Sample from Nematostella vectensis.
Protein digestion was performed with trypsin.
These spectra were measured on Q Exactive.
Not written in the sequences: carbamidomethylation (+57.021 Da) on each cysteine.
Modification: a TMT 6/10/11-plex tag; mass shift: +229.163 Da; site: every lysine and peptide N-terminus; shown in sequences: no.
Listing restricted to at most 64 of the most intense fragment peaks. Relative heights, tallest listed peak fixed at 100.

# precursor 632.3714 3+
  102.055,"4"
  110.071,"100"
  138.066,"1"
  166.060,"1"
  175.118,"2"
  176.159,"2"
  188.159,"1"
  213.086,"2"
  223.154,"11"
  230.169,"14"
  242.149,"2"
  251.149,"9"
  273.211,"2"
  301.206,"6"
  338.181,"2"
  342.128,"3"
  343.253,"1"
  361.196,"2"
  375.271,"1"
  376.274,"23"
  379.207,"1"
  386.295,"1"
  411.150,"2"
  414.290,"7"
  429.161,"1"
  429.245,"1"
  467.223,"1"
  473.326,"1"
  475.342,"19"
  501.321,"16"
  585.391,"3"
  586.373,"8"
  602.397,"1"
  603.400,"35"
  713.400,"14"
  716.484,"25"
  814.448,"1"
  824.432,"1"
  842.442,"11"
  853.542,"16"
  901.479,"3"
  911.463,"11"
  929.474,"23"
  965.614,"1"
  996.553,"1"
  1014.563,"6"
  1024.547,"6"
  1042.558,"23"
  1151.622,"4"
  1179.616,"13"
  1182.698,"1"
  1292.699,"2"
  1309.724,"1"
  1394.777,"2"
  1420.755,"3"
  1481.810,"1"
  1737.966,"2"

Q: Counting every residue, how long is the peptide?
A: A total of 13 residues.

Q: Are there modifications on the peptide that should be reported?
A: None to report.

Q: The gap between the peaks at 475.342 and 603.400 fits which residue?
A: The separation is 128.058, consistent with glutamine (Q) at residue mass 128.059.

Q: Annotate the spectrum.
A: y1 +K 376.274; y2 +V 475.342; y3 +Q 603.400; y4 +I 716.484; y5 +H 853.542; y8 +ESL 1182.698; y10 +PD 1394.777; y11 +S 1481.810; b1 +A 301.206; b2 +L 414.290; b3 +S 501.321; b5 +PD 713.400; b6 +E 842.442; b7 +S 929.474; b8 +L 1042.558; b9 +H 1179.616; b10 +I 1292.699; b11 +Q 1420.755; y3-18 585.391; y3-17 586.373; b6-18 824.432; b7-18 911.463; b8-18 1024.547; a1 273.211; a2 386.295; a3 473.326; a6 814.448; a7 901.479; a8 1014.563; a9 1151.622; internal PD 213.086; internal LH-28 223.154; internal IQ 242.149; internal LH 251.149; internal SLH 338.181; internal PDE 342.128; internal HIQ 379.207; internal SPDE 429.161; internal ESLH 467.223; immonium E 102.055; immonium H 110.071; tag ion 230.169

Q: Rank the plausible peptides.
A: ALSPDESLHIQVK - secure, 99%

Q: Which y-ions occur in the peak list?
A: y1, y2, y3, y4, y5, y8, y10 and y11.

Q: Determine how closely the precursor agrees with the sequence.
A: Error in ppm: -0.3 (calculated m/z 632.3716).

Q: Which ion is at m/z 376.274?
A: m/z 376.274, ion y1, the last residue (K), charge 1+.

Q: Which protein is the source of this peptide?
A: C2 domain-containing protein (NEMVEDRAFT_v1g212291, A7SHB9), residues 62 to 74.